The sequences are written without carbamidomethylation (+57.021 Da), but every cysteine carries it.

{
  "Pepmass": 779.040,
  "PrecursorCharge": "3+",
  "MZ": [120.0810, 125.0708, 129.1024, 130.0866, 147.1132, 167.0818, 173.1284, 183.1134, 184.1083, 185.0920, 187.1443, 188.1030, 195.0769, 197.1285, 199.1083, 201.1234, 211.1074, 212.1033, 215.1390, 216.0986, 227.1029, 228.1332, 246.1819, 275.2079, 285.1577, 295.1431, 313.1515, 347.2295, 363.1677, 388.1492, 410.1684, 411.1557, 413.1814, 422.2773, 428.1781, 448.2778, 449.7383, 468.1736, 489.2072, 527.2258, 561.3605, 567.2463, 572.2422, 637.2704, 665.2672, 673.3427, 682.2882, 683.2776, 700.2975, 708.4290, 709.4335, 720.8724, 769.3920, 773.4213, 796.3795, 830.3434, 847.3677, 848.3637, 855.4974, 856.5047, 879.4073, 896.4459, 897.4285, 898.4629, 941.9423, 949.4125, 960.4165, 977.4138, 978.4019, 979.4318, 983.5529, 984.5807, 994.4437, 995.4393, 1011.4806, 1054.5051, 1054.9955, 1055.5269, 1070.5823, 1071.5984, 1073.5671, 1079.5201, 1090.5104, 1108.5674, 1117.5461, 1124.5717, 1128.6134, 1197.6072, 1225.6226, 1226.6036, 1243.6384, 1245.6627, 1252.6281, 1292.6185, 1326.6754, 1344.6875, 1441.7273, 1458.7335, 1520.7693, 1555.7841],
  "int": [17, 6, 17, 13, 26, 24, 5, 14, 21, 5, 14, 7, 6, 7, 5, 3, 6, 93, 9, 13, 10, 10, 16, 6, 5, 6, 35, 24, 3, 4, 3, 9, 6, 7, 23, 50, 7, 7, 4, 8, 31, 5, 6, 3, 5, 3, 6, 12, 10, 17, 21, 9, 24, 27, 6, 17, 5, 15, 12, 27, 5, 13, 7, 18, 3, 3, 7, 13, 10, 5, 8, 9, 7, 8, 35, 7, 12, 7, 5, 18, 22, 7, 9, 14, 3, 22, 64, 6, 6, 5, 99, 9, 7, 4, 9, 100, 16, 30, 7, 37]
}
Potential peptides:
* LNPEWNSNQQIDMDEVFKK [0.90]
Monoisotopic mass: 2334.0950 Da
Explained intensity: 13%
Protein match: UPF0160 protein C27H6.8 (LOC113499403, A0A7E5W621)
Position in protein: 188-206
Neutral mass: 2334.098 Da
Residues the ladder does not order: L1-N2, P3-Q9, M13-V16
Peak annotations: 147.11: y1, 275.21: y2, 422.28: y3, 896.45: y7, 1011.48: y8, 1124.57: y9, 1252.63: y10, 1054.51: y17 2+, 228.13: b2, 129.10: y1-H2O, 130.09: y1-NH3, 994.44: y8-NH3, 211.11: b2-NH3, 120.08: imm(F), 995.44: y8-NH3 M+1

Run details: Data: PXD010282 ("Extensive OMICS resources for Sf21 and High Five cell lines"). The study covers Spodoptera frugiperda and Trichoplusia ni. Conditions of this sample: strain: High Five; material: cells; extract: tryptic peptides, high pH reversed-phase prefractionated; method: MaxQuant Andromeda peak list, HCD FTMS. Digestion of the proteins employed trypsin. Fragment peaks have been charge-reduced to 1+ wherever their charge could be determined.